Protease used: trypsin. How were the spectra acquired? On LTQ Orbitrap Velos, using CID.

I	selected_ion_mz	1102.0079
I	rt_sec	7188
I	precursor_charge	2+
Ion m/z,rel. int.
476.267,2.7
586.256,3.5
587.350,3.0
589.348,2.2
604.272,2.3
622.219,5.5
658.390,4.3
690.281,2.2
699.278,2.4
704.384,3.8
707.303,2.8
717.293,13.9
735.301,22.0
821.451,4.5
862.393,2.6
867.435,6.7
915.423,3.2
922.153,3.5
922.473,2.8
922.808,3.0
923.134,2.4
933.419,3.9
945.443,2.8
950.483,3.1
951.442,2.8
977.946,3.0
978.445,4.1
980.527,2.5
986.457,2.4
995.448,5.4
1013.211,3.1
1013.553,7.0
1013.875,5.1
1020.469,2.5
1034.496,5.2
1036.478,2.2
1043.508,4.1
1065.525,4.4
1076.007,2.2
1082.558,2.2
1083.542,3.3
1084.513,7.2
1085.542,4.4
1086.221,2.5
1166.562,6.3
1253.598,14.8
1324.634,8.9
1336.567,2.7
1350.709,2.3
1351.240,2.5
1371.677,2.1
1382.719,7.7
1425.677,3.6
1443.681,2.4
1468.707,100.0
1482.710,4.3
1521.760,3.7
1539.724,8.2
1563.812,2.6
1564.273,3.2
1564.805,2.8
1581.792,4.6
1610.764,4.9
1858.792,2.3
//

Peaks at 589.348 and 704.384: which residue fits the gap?
A difference of 115.036 is observed; it matches aspartate (D), residue mass 115.027.

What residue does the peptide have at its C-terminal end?
It is arginine (R).

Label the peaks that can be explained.
y4 476.267, y5 589.348, y6 704.384, y7 867.435, y8 980.527, y11 1371.677, y12 1468.707, y13 1581.792, y17++ 1036.478, b5 622.219, b6 735.301, b11 1336.567, b15 1858.792, b6-H2O 717.293, a6 707.303

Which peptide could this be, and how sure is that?
MTMQ(+0.98)EIPFDEIYDLMGIR
Probability: 0.90